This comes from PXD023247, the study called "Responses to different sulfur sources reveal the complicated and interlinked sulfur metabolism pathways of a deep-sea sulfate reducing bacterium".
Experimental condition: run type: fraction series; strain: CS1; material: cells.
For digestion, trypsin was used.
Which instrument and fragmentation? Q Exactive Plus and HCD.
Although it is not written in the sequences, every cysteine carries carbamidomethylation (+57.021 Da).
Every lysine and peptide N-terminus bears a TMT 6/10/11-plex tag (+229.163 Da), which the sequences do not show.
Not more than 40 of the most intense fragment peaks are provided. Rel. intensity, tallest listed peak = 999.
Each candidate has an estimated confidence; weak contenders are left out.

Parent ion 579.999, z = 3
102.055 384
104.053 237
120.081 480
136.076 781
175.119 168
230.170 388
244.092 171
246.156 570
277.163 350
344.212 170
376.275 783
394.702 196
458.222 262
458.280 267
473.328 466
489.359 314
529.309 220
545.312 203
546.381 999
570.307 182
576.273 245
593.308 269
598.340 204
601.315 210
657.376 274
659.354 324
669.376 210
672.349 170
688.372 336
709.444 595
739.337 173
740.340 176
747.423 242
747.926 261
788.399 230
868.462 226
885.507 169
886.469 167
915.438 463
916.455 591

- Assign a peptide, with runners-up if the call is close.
  * DLSNEQLYGLK, 0.99

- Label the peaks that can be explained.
  546.381 is y3, 376.275 is y1, 136.076 is immonium Y, 709.444 is y4, 916.455 is b6, 230.170 is cleaved tag, 102.055 is immonium E, 659.354 is b4, 489.359 is y2, 458.280 is b2, 788.399 is b5, 545.312 is b3

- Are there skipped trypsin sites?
  None.

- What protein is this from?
  KAP NTPase domain-containing protein (E8L03_04875, A0ABX6NCH2), residues 527 to 537; number of other genes with the same peptide: 1.

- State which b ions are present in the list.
  b2, b3, b4, b5 and b6.